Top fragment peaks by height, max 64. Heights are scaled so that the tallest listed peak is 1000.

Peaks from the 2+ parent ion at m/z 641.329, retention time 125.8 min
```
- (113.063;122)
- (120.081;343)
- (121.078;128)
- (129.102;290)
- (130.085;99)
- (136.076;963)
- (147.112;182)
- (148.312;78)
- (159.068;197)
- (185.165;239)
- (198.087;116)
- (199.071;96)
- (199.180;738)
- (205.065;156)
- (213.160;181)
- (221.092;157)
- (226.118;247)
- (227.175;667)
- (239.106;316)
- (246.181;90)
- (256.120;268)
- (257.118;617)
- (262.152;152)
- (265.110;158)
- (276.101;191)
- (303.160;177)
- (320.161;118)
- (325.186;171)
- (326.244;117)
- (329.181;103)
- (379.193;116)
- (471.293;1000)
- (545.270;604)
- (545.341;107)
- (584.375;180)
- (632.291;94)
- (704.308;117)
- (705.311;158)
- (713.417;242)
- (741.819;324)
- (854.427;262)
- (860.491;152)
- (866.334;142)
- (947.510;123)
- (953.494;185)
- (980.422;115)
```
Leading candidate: YGNSFEIPQVK, 99%
Molecular formula: C59H88N14O18
Share of listed intensity explained: 35%
Backbone bonds with an ion: 8 of 10
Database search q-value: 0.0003
Measured neutral mass: 1280.643 Da
Order taken from the database: Y1-G2, P8-Q9
What each peak is:
m/z 120.081: immonium F
m/z 129.102: y_1-H2O
m/z 130.085: y_1-NH3
m/z 136.076: immonium Y
m/z 147.112: y_1
m/z 221.092: b_2
m/z 246.181: y_2
m/z 325.186: internal-PQV
m/z 471.293: y_4
m/z 584.375: y_5
m/z 713.417: y_6
m/z 860.491: y_7
m/z 947.510: y_8

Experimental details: The sample derives from Physcomitrium patens. The study asks how loss of the plastid/mitochondrial glutathione reductase GR1 affects the moss proteome and redox balance. Wild-type background (redox sensor line) and gr1 knockout protonema were metabolically labelled with 15N and mixed, under low light or after 1 h of high light, with one label swap per light condition. Conditions of this sample: material: protonema; treatment: high light; time: 1 h; mixed genotypes: wild type background (plastid roGFP2 sensor line) and gr1 knockout. The proteins had been digested by trypsin. Precursors were fragmented using HCD; instrument: Q Exactive.